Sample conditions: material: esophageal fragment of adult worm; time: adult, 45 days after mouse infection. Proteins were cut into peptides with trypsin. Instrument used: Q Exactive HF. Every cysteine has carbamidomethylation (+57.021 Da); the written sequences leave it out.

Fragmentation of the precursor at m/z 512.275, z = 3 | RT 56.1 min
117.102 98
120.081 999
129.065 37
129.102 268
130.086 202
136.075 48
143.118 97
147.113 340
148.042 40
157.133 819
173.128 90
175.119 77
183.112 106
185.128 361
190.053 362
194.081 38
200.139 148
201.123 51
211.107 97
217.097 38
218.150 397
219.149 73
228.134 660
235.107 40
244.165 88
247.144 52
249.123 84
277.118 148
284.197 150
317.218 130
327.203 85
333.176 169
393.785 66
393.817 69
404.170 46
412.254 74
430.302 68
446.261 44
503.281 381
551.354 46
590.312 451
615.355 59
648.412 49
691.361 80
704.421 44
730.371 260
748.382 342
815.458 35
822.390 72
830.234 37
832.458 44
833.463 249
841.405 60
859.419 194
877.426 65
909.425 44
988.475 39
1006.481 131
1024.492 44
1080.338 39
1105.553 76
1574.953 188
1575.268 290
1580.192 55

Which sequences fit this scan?
AIVQVFEGTSGIDAK
Estimated confidence: 0.99

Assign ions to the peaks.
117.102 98 unknown
120.081 999 F immonium
129.065 37 unknown
129.102 268 y1-18
130.086 202 y1-17
136.075 48 unknown
143.118 97 unknown
147.113 340 y1
148.042 40 unknown
157.133 819 a2
173.128 90 unknown
175.119 77 unknown
183.112 106 unknown
185.128 361 b2
190.053 362 unknown
194.081 38 unknown
200.139 148 y2-18
201.123 51 y2-17
211.107 97 unknown
217.097 38 unknown
218.150 397 y2
219.149 73 internal-VF-28
228.134 660 internal-VQ
235.107 40 unknown
244.165 88 unknown
247.144 52 internal-VF
249.123 84 internal-FE-28
277.118 148 internal-FE
284.197 150 b3
317.218 130 unknown
327.203 85 internal-VQV
333.176 169 y3
393.785 66 unknown
393.817 69 unknown
404.170 46 unknown
412.254 74 b4
430.302 68 unknown
446.261 44 y4
503.281 381 y5
551.354 46 unknown
590.312 451 y6
615.355 59 unknown
648.412 49 unknown
691.361 80 y7
704.421 44 unknown
730.371 260 y8-18
748.382 342 y8
815.458 35 unknown
822.390 72 unknown
830.234 37 unknown
832.458 44 unknown
833.463 249 unknown
841.405 60 unknown
859.419 194 y9-18
877.426 65 y9
909.425 44 unknown
988.475 39 unknown
1006.481 131 y10-18
1024.492 44 y10
1080.338 39 unknown
1105.553 76 y11-18
1574.953 188 unknown
1575.268 290 unknown
1580.192 55 unknown

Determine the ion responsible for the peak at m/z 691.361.
m/z 691.361 is due to y7, that is, the last 7 residues (TSGIDAK), charge 1+.